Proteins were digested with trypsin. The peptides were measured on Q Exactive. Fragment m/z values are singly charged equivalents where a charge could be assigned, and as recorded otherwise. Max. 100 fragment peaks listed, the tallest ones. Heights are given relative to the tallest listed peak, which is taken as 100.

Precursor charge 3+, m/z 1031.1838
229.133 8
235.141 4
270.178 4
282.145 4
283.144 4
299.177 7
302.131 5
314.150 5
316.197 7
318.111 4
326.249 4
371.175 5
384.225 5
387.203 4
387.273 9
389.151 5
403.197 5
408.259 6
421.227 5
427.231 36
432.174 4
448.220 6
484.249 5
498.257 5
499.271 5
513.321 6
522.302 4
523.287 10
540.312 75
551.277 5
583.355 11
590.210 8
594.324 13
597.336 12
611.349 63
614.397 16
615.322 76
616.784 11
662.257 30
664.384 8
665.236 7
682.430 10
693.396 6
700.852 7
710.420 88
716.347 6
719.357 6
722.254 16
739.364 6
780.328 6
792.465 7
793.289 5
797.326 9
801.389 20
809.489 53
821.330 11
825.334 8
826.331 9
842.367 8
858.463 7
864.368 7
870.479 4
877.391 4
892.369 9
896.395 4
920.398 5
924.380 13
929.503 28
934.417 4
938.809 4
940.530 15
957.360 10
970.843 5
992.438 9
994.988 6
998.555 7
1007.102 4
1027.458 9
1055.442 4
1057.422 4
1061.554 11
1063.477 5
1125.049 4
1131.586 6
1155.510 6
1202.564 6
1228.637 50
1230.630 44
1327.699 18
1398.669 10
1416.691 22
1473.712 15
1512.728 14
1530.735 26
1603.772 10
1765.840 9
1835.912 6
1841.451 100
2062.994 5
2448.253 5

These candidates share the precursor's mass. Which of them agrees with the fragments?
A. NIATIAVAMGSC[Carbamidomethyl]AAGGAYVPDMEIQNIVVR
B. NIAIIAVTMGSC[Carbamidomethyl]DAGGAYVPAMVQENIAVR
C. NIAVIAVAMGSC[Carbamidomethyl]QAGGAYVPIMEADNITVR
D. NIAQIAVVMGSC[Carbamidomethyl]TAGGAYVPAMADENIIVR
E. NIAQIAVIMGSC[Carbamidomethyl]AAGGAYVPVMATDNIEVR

Option D, NIAQIAVVMGSC[Carbamidomethyl]TAGGAYVPAMADENIIVR.

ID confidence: secure, 99%
Peak annotations: 710.420 -> b7 | 540.312 -> b5 | 611.349 -> b6 | 809.489 -> b8 | 1228.637 -> y11 | 427.231 -> b4 | 929.503 -> y8 | 1530.735 -> b16 | 1416.691 -> b14 | 801.389 -> y15-NH3++ | 1327.699 -> y12 | 614.397 -> y5 | 940.530 -> b9 | 1473.712 -> b15 | 1512.728 -> b16-H2O | 594.324 -> b6-NH3 | 583.355 -> a6 | 1398.669 -> b14-H2O | 523.287 -> b5-NH3 | 387.273 -> y3 | 299.177 -> b3 | 858.463 -> y7 | 792.465 -> b8-NH3 | 1131.586 -> y10 | 693.396 -> b7-NH3 | 371.175 -> internal-PAMA | 421.227 -> y7-NH3++ | 384.225 -> internal-AQIA | 389.151 -> internal-AMAD | 387.203 -> internal-VVMG | 318.111 -> internal-MAD | 522.302 -> b5-H2O | 282.145 -> b3-NH3